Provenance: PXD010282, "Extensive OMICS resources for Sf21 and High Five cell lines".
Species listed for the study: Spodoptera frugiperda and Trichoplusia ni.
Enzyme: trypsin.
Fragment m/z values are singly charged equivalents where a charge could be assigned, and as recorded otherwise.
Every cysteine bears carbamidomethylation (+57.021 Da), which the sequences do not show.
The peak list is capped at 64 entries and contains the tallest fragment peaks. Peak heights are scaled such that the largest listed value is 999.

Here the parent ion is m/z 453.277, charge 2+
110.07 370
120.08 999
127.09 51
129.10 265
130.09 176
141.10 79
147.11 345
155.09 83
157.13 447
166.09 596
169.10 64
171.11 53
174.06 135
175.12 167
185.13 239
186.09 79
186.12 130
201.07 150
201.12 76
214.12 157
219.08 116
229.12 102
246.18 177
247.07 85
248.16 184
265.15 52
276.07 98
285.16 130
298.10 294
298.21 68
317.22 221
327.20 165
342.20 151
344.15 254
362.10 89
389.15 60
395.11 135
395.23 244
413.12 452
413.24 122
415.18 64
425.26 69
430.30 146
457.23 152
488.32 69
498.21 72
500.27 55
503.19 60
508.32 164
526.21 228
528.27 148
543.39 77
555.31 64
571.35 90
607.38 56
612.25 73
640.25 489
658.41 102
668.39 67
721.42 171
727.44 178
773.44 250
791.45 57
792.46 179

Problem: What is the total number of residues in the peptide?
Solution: Number of residues: 8.

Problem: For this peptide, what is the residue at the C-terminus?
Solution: K = lysine.

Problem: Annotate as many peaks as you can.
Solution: 147.11 (y1 +K) | 248.16 (y2 +T) | 395.23 (y3 +F) | 508.32 (y4 +L) | 607.38 (y5 +V) | 721.42 (y6 +N) | 792.46 (y7 +A) | 185.13 (b2 +LA) | 129.10 (y1-H2O) | 130.09 (y1-NH3) | 157.13 (a2) | 285.16 (internal-ANV) | 327.20 (internal-NVL) | 120.08 (imm. F)

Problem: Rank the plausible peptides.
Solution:
1. LANVLFTK: 0.99

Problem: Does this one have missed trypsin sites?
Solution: Missed sites: 0.

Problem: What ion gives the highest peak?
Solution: You are looking at imm. F at m/z 120.08, which corresponds to the immonium ion of phenylalanine.